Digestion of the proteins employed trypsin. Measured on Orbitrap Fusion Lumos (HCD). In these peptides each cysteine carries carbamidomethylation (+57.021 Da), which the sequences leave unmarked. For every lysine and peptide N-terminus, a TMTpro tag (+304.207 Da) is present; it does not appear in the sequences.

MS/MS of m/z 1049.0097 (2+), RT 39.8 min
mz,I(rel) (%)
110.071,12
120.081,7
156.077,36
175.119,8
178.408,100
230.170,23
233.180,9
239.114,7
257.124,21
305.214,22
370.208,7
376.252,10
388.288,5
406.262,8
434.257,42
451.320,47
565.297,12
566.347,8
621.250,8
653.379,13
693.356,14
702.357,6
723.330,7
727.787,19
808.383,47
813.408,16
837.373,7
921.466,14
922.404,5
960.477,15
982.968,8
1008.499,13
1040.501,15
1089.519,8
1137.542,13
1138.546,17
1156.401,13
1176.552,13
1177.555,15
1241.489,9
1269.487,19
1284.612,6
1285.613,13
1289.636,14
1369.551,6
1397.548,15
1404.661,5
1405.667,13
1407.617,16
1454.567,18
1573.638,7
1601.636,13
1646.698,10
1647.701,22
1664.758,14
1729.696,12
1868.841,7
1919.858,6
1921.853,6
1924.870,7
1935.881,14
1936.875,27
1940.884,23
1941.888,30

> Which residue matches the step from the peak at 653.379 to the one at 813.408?
A gap of 160.029 fits cysteine (C) with carbamidomethylation, residue mass 160.031.

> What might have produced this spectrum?
EMQDLSEFCSDK
Reliability: 0.99

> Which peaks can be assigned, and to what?
y1 = 451.320; y2 = 566.347; y3 = 653.379; y4 = 813.408; y5 = 960.477; y6 = 1089.519; y7 = 1176.552; y8 = 1289.636; y9 = 1404.661; b1 = 434.257; b2 = 565.297; b3 = 693.356; b4 = 808.383; b5 = 921.466; b6 = 1008.499; b7 = 1137.542; b8 = 1284.612; b11 = 1646.698; a1 = 406.262; prec-NH3++ = 1040.501; imm(F) = 120.081; whole tag = 305.214; b7 isotope = 1138.546; y7 isotope = 1177.555

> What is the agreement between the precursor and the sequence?
Against the calculated m/z of 1049.0098, the error is -0.1 ppm.

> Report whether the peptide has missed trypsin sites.
No missed cleavages.

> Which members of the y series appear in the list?
y1, y2, y3, y4, y5, y6, y7, y8 and y9.

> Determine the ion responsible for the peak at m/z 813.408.
Ion y4 is the peak at m/z 813.408: the last 4 residues (CSDK), charge 1+.